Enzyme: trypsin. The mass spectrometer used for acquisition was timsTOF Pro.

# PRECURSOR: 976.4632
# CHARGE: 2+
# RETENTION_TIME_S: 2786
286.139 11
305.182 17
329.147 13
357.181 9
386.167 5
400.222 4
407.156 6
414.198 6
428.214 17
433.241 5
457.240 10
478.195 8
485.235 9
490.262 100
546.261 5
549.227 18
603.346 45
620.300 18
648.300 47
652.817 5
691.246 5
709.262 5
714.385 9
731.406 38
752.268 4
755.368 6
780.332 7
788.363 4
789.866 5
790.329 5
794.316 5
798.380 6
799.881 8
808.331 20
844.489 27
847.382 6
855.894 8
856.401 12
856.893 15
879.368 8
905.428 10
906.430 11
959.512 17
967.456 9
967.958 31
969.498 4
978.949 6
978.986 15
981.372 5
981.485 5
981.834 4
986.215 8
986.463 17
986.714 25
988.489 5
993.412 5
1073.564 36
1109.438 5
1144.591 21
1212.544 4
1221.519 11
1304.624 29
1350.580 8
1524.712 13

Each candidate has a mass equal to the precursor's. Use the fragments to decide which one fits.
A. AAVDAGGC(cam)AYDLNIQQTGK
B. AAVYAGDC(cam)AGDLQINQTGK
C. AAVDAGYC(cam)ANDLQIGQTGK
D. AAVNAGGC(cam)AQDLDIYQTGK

Option C, AAVDAGYC(cam)ANDLQIGQTGK.

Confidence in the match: near certain, 99%
Peak assignments:
mz,ion
305.182,y3
433.241,y4
490.262,y5
603.346,y6
731.406,y7
844.489,y8
959.512,y9
1073.564,y10
1144.591,y11
1304.624,y12
652.817,y12 2+
1524.712,y14
798.380,y15 2+
855.894,y16 2+
905.428,y17 2+
357.181,b4
428.214,b5
485.235,b6
648.300,b7
808.331,b8
879.368,b9
993.412,b10
1221.519,b12
714.385,y7-NH3
789.866,y15-NH3 2+
847.382,y16-NH3 2+
400.222,a5
457.240,a6
620.300,a7
780.332,a8
967.456,prec-H2O 2+
967.958,prec-NH3 2+
286.139,AVD internal
407.156,DAGY internal
414.198,ANDL internal
856.401,y16 2+ 13C